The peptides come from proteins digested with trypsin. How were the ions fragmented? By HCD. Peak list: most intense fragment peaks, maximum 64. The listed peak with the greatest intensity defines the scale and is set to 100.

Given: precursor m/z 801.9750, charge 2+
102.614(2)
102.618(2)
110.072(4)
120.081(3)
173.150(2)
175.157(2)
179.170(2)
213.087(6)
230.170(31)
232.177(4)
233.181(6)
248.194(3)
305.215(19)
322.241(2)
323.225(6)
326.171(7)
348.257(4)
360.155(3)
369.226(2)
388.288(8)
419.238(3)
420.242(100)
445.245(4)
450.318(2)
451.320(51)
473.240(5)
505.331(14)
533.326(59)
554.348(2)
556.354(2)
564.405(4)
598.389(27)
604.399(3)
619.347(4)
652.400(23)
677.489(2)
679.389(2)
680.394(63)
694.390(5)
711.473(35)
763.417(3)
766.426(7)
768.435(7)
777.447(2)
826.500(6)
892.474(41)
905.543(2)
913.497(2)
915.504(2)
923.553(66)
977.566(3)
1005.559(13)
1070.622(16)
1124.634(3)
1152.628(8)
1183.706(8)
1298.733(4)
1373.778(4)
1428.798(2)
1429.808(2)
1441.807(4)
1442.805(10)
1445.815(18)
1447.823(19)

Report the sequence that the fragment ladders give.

Precursor: m/z 801.9750; charge: 2+; neutral mass: 1601.935 Da.

y ions: C-terminus first, starting mass water plus a proton (19.018):
y1 451.320: +432.302 = K(+304.21)
y2 598.389: +147.069 = F
y3 711.473: +113.084 = L/I
y4 826.500: +115.027 = D
y5 923.553: +97.053 = P
y6 1070.622: +147.069 = F
y7 1183.706: +113.084 = L/I
End of the y ladder to MH+: 419.24 = D with the terminal +304.21

b series from the N-terminal end, starting value H+ (1.007):
b1 420.242: +419.235 = D with the terminal +304.21
b2 533.326: +113.084 = L/I
b3 680.394: +147.068 = F
b4 777.447: +97.053 = P
b5 892.474: +115.027 = D
b6 1005.559: +113.085 = L/I
b7 1152.628: +147.069 = F
Step from the last b ion to MH+ less water: 432.30 = K(+304.21)

The peptide comes out as [TMTpro]-DIFPDLFK[TMTpro], calculated mass 1601.931 Da. Caveat: nothing in these steps tells L from I.

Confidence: secure, 99%
Ion assignments:
* 120.08 = imm F
* 213.09 = int(PD)
* 305.22 = whole tag
* 326.17 = int(PDL)
* 360.16 = int(FPD)
* 420.24 = b1
* 451.32 = y1
* 473.24 = int(IFPD)
* 505.33 = a2
* 533.33 = b2
* 598.39 = y2
* 652.40 = a3
* 680.39 = b3
* 711.47 = y3
* 777.45 = b4
* 826.50 = y4
* 892.47 = b5
* 905.54 = y5-H2O
* 923.55 = y5
* 977.57 = a6
* 1005.56 = b6
* 1070.62 = y6
* 1124.63 = a7
* 1152.63 = b7
* 1183.71 = y7